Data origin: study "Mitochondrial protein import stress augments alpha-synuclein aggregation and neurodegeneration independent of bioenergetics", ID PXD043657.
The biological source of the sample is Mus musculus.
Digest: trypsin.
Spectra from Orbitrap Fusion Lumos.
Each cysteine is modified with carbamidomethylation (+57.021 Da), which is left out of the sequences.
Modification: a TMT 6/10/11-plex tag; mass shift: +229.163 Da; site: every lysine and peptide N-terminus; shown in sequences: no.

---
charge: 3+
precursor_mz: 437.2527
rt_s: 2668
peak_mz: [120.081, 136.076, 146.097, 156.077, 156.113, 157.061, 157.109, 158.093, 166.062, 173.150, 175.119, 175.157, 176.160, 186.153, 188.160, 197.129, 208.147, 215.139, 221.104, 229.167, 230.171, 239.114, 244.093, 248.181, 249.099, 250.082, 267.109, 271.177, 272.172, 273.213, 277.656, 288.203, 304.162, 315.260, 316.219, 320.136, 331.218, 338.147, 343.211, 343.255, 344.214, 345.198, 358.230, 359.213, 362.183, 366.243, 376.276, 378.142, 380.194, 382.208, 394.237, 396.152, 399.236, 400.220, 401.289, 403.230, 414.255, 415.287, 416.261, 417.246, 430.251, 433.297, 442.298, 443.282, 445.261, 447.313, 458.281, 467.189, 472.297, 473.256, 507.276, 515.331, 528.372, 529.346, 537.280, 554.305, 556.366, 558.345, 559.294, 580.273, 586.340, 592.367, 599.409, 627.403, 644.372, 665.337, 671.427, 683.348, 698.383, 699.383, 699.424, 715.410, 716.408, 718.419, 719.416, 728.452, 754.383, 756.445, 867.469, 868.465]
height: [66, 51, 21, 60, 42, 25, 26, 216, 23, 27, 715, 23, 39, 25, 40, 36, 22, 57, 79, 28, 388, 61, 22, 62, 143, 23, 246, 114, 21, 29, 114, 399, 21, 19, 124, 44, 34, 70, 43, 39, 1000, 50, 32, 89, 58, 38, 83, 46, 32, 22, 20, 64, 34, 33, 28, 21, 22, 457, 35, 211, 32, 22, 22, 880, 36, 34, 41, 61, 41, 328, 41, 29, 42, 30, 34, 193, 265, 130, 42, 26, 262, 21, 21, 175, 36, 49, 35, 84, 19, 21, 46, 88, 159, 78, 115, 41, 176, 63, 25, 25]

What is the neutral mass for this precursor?
The calculation (m/z − 1.00728) × 3 returns 1308.736 Da.

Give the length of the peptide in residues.
9 residues in total.

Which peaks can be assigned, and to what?
175.119,y1
288.203,y2
417.246,y3
554.305,y4
277.656,y4(2+)
683.348,y5
754.383,y6
867.469,y7
344.214,b1
443.282,b2
556.366,b3
627.403,b4
756.445,b5
157.109,y1-H2O
158.093,y1-NH3
271.177,y2-NH3
399.236,y3-H2O
400.220,y3-NH3
537.280,y4-NH3
665.337,y5-H2O
316.219,a1
415.287,a2
528.372,a3
599.409,a4
728.452,a5
239.114,internal EH-CO
249.099,internal EH-H2O
267.109,internal EH
320.136,internal AEH-H2O
338.147,internal AEH
362.183,internal HEI-H2O
378.142,internal EHE-H2O
380.194,internal HEI
396.152,internal EHE
467.189,internal AEHE
230.171,tag ion
868.465,y7+i

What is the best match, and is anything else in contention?
  NVIAEHEIR [99%]

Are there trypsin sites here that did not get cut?
No missed sites.

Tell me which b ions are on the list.
b1, b2, b3, b4 and b5.

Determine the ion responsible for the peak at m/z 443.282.
The m/z 443.282 peak is b2, meaning the first 2 residues (NV), charge 1+.